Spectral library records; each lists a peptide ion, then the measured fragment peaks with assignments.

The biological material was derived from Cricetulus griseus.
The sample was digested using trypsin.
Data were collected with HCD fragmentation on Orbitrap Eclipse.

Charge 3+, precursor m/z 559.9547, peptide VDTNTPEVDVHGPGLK
(143.12 5) (internal-GL-CO)
(147.11 6) (y1)
(169.10 13)
(170.09 4)
(171.11 4) (internal-GL)
(187.11 20) (a2)
(188.10 5) (internal-TN-CO)
(199.11 6) (internal-TP)
(213.16 5)
(215.10 32) (b2)
(216.10 22) (internal-TN)
(217.08 5) (internal-DT)
(227.10 11) (internal-PE)
(304.68 7) (y6^2)
(313.12 4)
(316.15 5) (b3)
(317.15 8) (internal-TNT)
(326.17 4) (internal-PEV)
(354.21 13) (y7^2)
(414.16 7)
(414.27 7) (y4)
(432.17 7) (internal-DTNT)
(441.20 8) (internal-PEVD)
(461.26 6) (y9^2)
(471.29 26) (y5)
(482.59 6)
(482.92 8)
(504.25 21)
(513.23 6) (b5-H2O)
(520.93 4)
(521.26 6)
(525.78 4) (y10^2)
(531.24 4) (b5)
(548.28 4)
(553.95 6) (precursor-H2O^3)
(574.31 100) (y11^2)
(608.35 16) (y6)
(615.83 15) (y12-H2O^2)
(624.83 31) (y12^2)
(643.37 5)
(656.29 9)
(672.85 9) (y13-H2O^2)
(673.35 11) (y13-NH3^2)
(677.33 4) (internal-PEVDVH)
(681.86 6) (y13^2)
(707.42 12) (y7)
(723.38 7) (y14-H2O^2)
(723.87 11) (y14-NH3^2)
(727.35 4)
(732.38 11) (y14^2)
(746.38 6)
(754.39 6)
(772.38 7)
(780.89 13) (y15-H2O^2)
(781.39 15) (y15-NH3^2)
(789.90 13) (y15^2)
(803.36 6)
(822.45 22) (y8)
(837.98 8)
(921.52 21) (y9)
(1050.56 12) (y10)
(1060.46 6)
(1147.61 56) (y11)
(1248.66 4) (y12)
Confidence: 99%